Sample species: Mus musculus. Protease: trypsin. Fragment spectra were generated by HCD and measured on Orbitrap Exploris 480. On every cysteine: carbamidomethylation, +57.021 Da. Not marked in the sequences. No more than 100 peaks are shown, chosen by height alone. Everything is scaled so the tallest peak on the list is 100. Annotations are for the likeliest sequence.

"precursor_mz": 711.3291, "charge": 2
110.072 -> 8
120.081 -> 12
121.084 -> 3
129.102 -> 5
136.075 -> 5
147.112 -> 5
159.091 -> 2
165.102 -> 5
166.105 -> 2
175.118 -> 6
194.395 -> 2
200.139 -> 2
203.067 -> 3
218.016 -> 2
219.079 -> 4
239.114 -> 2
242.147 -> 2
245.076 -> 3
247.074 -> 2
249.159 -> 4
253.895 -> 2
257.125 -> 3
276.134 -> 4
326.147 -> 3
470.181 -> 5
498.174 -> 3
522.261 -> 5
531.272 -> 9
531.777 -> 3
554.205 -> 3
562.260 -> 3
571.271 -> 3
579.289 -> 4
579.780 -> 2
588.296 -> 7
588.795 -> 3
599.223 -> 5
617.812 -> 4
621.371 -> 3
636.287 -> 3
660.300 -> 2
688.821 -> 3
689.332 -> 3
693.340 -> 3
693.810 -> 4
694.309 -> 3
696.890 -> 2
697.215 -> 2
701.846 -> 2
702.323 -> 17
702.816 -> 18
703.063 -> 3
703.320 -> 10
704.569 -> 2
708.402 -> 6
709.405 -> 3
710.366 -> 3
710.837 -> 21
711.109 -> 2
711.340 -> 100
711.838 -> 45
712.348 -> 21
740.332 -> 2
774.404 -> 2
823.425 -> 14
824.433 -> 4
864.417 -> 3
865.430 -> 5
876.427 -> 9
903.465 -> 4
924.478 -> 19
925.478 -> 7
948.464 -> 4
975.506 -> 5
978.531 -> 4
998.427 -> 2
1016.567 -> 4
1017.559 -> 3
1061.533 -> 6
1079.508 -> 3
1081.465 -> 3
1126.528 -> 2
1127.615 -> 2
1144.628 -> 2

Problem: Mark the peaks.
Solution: 924.478 is y8 | 702.816 is parent-NH3^2+ | 702.323 is parent-H2O^2+ | 823.425 is y7 | 703.320 is parent-NH3^2+ isotope | 531.272 is y9^2+ | 110.072 is immonium H | 925.478 is y8 isotope | 588.296 is y10^2+ | 708.402 is y6 | 1061.533 is y9 | 175.118 is y1 | 599.223 is b5 | 522.261 is y9-H2O^2+ | 470.181 is a4 | 136.075 is immonium Y | 824.433 is y7 isotope | 219.079 is a2 | 579.289 is y10-H2O^2+ | 531.777 is y9^2+ isotope | 498.174 is b4 | 709.405 is y6 isotope | 588.795 is y10^2+ isotope | 203.067 is internal N(deam)S | 621.371 is y5 | 697.215 is b6-NH3 | 239.114 is internal HT | 247.074 is b2 | 579.780 is y10-NH3^2+

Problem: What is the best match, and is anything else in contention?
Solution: DMNHTN(deam)SYGIIR
Confidence in the match: almost certain

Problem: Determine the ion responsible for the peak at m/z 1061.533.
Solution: The ion y9 accounts for m/z 1061.533: the last 9 residues (HTNSYGIIR), charge 1+.

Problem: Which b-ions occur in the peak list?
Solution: b2, b4 and b5.